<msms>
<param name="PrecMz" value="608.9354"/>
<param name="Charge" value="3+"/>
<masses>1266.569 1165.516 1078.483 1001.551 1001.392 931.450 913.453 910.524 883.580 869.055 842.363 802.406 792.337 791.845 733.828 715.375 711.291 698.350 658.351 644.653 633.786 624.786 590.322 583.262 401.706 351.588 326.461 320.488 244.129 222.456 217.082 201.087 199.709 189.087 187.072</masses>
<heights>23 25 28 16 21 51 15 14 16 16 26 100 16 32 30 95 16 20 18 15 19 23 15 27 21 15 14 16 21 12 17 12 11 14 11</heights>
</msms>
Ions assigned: 658.351 is y6, 715.375 is y7 +G, 802.406 is y8 +S, 401.706 is y8²⁺, 931.450 is y9 +E, 1078.483 is y10 +M(+15.99), 1165.516 is y11 +S, 583.262 is y11²⁺, 1266.569 is y12 +T, 633.786 is y12²⁺, 733.828 is y14²⁺ +AE, 244.129 is b3 +AAT, 698.350 is y7-NH3, 624.786 is y12-H2O²⁺, 187.072 is int(DA), 189.087 is int(TS), 201.087 is int(AE), 217.082 is int(TD)
ID: AATDAETSM(+15.99)ESGSSSHLK (secure)
Molecular formula: C71H117N21O33S
Monoisotopic mass: 1823.7843 Da
Precursor error: +0.0 ppm
Share of listed intensity explained: 66%
Bond coverage: 9 of 17
Protein's organism: Saccharomyces cerevisiae
Precursor neutral mass: 1823.784 Da
Specificity: one end was not made by the enzyme
Residues whose order the peaks leave open: A1-T3, A5-E6, S13-K18

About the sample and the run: The specimen is from Saccharomyces cerevisiae. Sample details: material: affinity pull-down eluate. Digestion of the proteins employed trypsin. Spectra were acquired on Orbitrap Fusion Lumos. Note that fragments of known charge are reported as if singly charged.